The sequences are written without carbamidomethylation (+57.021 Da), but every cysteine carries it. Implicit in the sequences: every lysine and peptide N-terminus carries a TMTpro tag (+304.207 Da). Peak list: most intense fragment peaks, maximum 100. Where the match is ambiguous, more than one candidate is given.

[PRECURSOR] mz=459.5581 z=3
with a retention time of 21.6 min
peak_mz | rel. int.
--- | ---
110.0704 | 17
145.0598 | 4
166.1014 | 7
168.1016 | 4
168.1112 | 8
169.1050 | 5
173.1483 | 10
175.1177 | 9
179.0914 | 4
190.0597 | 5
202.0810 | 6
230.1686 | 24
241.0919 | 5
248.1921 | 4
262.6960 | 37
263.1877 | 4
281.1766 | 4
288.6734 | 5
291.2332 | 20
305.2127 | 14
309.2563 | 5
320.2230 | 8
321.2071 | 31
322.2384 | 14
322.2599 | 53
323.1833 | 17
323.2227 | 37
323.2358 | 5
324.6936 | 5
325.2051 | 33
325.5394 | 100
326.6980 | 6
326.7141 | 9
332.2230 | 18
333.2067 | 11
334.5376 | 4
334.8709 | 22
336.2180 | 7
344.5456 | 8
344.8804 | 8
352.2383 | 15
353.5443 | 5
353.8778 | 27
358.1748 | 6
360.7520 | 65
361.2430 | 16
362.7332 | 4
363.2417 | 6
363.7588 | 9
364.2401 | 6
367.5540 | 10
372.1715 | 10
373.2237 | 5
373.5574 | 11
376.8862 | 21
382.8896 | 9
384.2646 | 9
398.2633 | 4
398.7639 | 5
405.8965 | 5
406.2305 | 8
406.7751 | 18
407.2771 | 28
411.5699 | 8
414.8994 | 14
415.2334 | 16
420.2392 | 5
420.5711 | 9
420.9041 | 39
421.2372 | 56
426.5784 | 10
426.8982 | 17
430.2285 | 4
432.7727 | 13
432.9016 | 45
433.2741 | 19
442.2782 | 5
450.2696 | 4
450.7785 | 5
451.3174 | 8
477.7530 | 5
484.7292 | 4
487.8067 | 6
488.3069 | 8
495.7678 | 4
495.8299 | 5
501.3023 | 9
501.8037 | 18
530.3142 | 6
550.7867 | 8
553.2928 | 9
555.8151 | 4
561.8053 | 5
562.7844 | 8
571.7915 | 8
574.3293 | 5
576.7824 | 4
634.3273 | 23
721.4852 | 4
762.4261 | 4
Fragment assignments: -
Putative IDs: unknown

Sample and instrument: The sample: fraction: 6. The proteins had been digested by trypsin. How were the ions fragmented? By HCD.